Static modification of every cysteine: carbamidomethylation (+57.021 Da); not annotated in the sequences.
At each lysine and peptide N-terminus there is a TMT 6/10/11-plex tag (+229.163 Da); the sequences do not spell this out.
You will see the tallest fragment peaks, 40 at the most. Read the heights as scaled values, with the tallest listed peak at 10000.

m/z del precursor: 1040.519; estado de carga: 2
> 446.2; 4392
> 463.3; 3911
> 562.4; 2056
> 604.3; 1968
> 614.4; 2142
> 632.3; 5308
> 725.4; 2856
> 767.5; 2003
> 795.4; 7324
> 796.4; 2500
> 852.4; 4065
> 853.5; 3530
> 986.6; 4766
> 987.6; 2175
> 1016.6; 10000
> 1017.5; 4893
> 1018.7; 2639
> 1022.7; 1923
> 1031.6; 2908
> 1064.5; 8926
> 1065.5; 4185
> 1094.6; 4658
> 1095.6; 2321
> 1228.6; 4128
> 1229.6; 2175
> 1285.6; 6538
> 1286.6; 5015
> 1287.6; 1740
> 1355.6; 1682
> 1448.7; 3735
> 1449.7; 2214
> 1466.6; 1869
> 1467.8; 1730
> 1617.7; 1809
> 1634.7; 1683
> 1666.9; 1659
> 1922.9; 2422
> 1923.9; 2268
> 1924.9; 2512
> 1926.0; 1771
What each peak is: 463.3 y2 | 562.4 y3 | 725.4 y4 | 1016.6 y6 | 1228.6 y8 | 1285.6 y9 | 1448.7 y10 | 1634.7 y11 | 446.2 b2 | 632.3 b3 | 795.4 b4 | 852.4 b5 | 1064.5 b7 | 1355.6 b9 | 1617.7 b11 | 614.4 b3-H2O | 604.3 a3 | 767.5 a4 | 1031.6 precursor-H2O++ | 796.4 b4 13C | 1017.5 y6 13C | 1065.5 b7 13C | 1229.6 y8 13C | 1286.6 y9 13C | 1449.7 y10 13C
Call: SEWYGPDYQYVSK
Conf.: 90%
PTMs: only the fixed ones | Formula: C92[13C]8H140N18[15N]2O28 | Monoisotopic mass: 2079.0355 Da | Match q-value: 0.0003 | Order taken from the database: S1-E2, P6-D7, Y8-Q9, S12-K13

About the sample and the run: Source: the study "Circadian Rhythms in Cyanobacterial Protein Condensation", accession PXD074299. organism=Synechococcus elongatus PCC 7942 = FACHB-805. The sample: strain: PCC 7942; time: dawn; extract: insoluble pellet fraction. Digestion: trypsin. Data were collected with CID fragmentation on Orbitrap Fusion Lumos. MS2 resolution: low (0.5 m/z tolerance).